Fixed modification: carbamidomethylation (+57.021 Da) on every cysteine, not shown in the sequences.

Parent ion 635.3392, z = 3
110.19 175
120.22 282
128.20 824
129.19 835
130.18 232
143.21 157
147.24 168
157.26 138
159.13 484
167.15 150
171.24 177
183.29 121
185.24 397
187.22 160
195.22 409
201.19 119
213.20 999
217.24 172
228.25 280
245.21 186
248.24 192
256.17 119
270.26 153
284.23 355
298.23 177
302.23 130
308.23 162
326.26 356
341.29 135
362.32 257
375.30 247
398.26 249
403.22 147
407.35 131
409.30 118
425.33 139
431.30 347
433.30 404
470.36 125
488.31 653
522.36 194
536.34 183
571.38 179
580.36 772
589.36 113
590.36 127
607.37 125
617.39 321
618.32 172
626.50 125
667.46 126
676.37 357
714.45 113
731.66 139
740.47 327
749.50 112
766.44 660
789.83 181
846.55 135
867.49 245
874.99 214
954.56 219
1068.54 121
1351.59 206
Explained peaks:
- y1 +K, 147.24
- y2 +T, 248.24
- y3 +N, 362.32
- y4 +A, 433.30
- y4++, 217.24
- y5 +F, 580.36
- y6 +W, 766.44
- y7 +T, 867.49
- y8 +S, 954.56
- y9 +N, 1068.54
- y11 +PW, 1351.59
- y11++, 676.37
- y12++ +K, 740.47
- y13++ +V, 789.83
- y14++ +I, 846.55
- y15++ +G, 874.99
- b2 +(ac)-LG, 213.20
- b3 +I, 326.26
- b4 +V, 425.33
- y1-H2O, 129.19
- y6-NH3, 749.50
- y11-H2O++, 667.46
- b2-H2O, 195.22
- b3-H2O, 308.23
- b4-H2O, 407.35
- b5-NH3, 536.34
- a1, 128.20
- a2, 185.24
- a3, 298.23
- Imm-F, 120.22
- Imm-W, 159.13
Best match: (ac)-LGIVKPWNSTWFANTK, fairly confident
Precursor error: -1.8 ppm
Precursor neutral mass: 1902.996 Da
Residues whose order the peaks leave open: P6-W7

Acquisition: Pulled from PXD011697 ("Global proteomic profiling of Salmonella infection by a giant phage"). Experimental condition: organism: Salmonella enterica serovar Typhimurium; material: cells; medium: M9CA medium with glucose. Proteins were subjected to digestion with trypsin. Acquisition instrument: Orbitrap Fusion Lumos. Expect fragment mass errors of up to 0.5 m/z.